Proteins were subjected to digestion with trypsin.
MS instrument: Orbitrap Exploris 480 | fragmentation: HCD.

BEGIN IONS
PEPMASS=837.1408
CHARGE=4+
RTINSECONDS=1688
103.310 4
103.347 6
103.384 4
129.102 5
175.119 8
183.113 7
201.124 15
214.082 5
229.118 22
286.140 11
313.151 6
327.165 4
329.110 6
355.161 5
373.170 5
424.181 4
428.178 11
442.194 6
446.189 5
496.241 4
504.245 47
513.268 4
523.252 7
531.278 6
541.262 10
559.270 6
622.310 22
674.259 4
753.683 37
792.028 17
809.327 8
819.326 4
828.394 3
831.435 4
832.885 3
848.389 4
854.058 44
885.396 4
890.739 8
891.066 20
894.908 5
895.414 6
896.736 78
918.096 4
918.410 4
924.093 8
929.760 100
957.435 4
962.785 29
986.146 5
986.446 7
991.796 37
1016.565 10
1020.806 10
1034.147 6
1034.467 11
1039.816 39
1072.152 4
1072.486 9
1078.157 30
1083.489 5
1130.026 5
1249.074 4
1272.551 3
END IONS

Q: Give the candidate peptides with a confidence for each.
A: LDGSSVVQWDGQERPYSYVGDNRDHFYR (firm, 99%)

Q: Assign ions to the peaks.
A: 175.119 y1 +R, 622.310 y4 +HFY, 504.245 y7++ +NRD, 894.908 y14++, 1130.026 y18++, 753.683 y18+++, 792.028 y19+++ +D, 854.058 y20+++ +W, 896.736 y21+++ +Q, 929.760 y22+++ +V, 962.785 y23+++ +V, 991.796 y24+++ +S, 1020.806 y25+++ +S, 1039.816 y26+++ +G, 1078.157 y27+++ +D, 229.118 b2 +LD, 286.140 b3 +G, 373.170 b4 +S, 559.270 b6 +SV, 1034.467 b18++, 355.161 b4-H2O, 442.194 b5-H2O, 541.262 b6-H2O, 201.124 a2, 531.278 a6, 832.885 parent-NH3++++, 895.414 y14++ M+1

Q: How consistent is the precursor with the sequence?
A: Expected m/z 837.1382; deviation +3.2 ppm.

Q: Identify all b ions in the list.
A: b2, b3, b4, b6 and b18.

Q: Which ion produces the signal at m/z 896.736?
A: The annotation at m/z 896.736 is y21+++, which stands for the last 21 residues (QWDGQERPYSYVGDNRDHFYR), charge 3+.